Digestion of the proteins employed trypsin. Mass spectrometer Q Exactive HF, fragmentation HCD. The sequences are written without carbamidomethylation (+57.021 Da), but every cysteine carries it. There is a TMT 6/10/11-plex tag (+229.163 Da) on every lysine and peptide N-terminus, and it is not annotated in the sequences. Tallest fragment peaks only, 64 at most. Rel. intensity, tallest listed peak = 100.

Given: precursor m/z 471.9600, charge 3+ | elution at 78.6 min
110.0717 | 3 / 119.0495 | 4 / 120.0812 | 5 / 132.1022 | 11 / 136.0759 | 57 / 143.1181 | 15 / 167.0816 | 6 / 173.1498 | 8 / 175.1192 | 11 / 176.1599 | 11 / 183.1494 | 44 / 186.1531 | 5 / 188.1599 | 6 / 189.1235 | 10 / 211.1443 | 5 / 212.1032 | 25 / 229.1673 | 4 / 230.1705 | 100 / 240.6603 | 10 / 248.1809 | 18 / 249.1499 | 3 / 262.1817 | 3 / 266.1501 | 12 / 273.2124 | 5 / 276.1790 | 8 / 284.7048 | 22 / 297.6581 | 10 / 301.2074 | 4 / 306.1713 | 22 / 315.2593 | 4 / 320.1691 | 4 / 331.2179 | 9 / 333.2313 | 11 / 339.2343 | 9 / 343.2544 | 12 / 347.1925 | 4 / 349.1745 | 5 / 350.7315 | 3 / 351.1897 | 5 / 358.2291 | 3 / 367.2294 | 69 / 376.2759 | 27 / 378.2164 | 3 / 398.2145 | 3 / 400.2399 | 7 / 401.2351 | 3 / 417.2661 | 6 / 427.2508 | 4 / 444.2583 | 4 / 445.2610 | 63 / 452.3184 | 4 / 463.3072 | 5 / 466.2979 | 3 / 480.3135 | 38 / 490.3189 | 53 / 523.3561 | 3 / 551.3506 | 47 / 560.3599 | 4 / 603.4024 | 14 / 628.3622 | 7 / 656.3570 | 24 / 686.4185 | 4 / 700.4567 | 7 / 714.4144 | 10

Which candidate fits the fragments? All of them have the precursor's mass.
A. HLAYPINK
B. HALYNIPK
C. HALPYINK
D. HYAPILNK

A, which is HLAYPINK. Matching b and y ions: 11 for A, 7 for B, 6 for C and 4 for D.

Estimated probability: 0.99
Annotation:
- immonium H, 110.0717
- immonium Y, 136.0759
- intact tag, 230.1705
- b2^2, 240.6603
- b3^2, 276.1790
- a1, 339.2343
- y4^2, 350.7315
- b1, 367.2294
- y1, 376.2759
- a2, 452.3184
- b2, 480.3135
- y2, 490.3189
- a3, 523.3561
- b3, 551.3506
- y3, 603.4024
- a4, 686.4185
- y4, 700.4567
- b4, 714.4144